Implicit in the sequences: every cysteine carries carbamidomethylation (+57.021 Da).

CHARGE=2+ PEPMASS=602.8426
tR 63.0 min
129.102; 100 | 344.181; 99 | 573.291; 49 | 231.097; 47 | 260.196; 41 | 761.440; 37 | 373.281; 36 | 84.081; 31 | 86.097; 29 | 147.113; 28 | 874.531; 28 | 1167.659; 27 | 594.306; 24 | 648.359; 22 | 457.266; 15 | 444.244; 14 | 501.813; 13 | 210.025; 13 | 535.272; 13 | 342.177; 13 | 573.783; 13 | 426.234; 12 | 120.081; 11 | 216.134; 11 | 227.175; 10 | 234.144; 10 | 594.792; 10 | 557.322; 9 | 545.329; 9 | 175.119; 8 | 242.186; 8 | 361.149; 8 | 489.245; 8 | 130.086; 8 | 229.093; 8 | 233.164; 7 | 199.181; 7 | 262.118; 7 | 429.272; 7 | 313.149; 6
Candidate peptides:
1. DSKLILTEASK, 99%
Elemental formula: C52H93N13O19
Calculated mass: 1203.6711 Da
Matched intensity: 57%
Backbone bonds with an ion: 8 of 10
Observed mass: 1203.671 Da
Residues whose order the peaks leave open: T7-A9
Marked peaks: imm K-NH3 = 84.081, imm L/I = 86.097, y1-H2O = 129.102, y1-NH3 = 130.086, y1 = 147.113, y2-H2O = 216.134, y2 = 234.144, b3-H2O = 313.149, int LTE = 344.181, b4-H2O = 426.234, b4 = 444.244, int ILTE = 457.266, y9^2 = 501.813, y5 = 535.272, y10^2 = 545.329, y6 = 648.359, y7 = 761.440, y8 = 874.531

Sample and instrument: The study covers Homo sapiens and Mus musculus. Digestion of the proteins employed trypsin. Recorded on Q Exactive.